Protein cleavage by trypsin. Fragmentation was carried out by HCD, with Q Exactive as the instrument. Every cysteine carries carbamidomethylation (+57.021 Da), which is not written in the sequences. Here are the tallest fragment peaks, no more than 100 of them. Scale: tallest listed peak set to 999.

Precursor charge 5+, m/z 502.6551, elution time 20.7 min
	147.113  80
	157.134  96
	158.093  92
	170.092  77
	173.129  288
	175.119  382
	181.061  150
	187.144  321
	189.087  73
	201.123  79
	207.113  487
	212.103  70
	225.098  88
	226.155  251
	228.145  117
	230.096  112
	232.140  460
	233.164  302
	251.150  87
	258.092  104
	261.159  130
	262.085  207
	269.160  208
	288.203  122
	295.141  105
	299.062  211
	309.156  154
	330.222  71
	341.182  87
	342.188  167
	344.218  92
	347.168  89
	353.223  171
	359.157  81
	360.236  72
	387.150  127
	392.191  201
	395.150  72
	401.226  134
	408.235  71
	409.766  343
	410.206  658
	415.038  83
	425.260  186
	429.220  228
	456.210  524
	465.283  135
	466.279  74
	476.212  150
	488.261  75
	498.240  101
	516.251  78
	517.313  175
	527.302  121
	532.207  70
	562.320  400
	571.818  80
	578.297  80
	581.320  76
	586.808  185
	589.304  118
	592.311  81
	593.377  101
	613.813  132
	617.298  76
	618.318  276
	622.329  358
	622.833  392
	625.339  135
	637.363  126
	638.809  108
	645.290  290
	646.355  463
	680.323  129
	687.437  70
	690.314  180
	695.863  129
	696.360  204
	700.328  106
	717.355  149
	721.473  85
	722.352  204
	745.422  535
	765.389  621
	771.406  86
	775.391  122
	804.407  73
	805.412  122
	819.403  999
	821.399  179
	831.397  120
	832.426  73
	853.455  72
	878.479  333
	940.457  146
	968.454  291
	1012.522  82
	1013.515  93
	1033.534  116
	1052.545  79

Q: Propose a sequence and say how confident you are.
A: RANSSEVSHPPNTVTIPCHHIR
Estimated probability: 99%

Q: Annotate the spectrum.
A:
  175.119 y1
  288.203 y2
  425.260 y3
  562.320 y4
  722.352 y5
  819.403 y6
  410.206 y6(2+)
  1033.534 y8
  771.406 y13(2+)
  589.304 y15(3+)
  622.329 y16(3+)
  228.145 b2
  342.188 b3
  429.220 b4
  516.251 b5
  645.290 b6
  831.397 b8
  968.454 b9
  638.809 b12(2+)
  158.093 y1-NH3
  408.235 y3-NH3
  498.240 b5-H2O
  476.212 b9-NH3(2+)
  680.323 b13-H2O(2+)
  401.226 a4
  488.261 a5
  617.298 a6
  940.457 a9
  309.156 int(PPN)
  395.150 int(PCH)
  532.207 int(PCHH)

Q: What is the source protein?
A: Woronin body major protein (MMYC01_210420, A0A175VPL2), residues 237 to 258.

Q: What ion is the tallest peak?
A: Identity of m/z 819.403: y6 - the last 6 residues (PCHHIR), charge 1+.

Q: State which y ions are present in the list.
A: y1, y2, y3, y4, y5, y6, y8, y13, y15 and y16.